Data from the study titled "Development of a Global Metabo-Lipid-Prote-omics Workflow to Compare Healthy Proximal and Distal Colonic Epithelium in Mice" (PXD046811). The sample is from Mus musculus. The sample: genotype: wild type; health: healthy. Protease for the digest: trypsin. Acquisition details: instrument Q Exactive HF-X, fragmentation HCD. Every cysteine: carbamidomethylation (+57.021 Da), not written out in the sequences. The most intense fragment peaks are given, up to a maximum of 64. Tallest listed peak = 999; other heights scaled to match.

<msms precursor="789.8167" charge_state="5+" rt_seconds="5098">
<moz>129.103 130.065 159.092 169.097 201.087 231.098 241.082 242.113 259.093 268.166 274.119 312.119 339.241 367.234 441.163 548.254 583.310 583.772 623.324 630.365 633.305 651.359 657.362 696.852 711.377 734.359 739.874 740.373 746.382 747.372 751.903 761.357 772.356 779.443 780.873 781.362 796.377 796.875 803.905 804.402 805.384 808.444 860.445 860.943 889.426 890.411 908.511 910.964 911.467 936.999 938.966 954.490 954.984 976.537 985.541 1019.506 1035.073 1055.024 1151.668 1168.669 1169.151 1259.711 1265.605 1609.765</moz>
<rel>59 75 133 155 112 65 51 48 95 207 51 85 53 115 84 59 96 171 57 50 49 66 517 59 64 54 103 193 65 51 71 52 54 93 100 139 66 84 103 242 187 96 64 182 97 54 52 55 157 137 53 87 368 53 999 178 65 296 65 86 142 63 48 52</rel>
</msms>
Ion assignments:
- 129.103: y1-18
- 159.092: Imm-W
- 169.097: internal-AP
- 242.113: internal-PGS
- 268.166: internal-PAV
- 274.119: internal-SW
- 367.234: internal-PAVV
- 548.254: b10^2
- 583.310: internal-PGSLID
- 583.772: b11^2
- 630.365: y11^2
- 633.305: b12^2
- 657.362: y18^3
- 747.372: b7-17
- 751.903: y13^2
- 761.357: b14-17^2
- 779.443: y22^3
- 796.377: b15-18^2
- 796.875: b15-17^2
- 804.402: b8-17
- 805.384: b15^2
- 808.444: y14^2
- 889.426: b17^2
- 908.511: y16^2
- 938.966: b18^2
- 976.537: y18-18^2
- 985.541: y18^2
- 1035.073: y19^2
- 1259.711: y11
- 1265.605: b12
- 1609.765: b15
ID: INNAHTIGCNAVSWAPAVVPGSLIDQPSGQKPNYIKK - 90%
Elemental formula: C175H278N50O52S
Calculated monoisotopic mass: 3944.0367 Da
Mass error: +2.6 ppm
Matched intensity: 54%
Bonds covered: 11 of 36
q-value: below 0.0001
Taxon: Mus musculus
Observed mass: 3944.047 Da
Stretches of unproven order: I1-N10, S13-A15, P16-A17, P20-G21, S22-L23, D25-Q26, P27-K37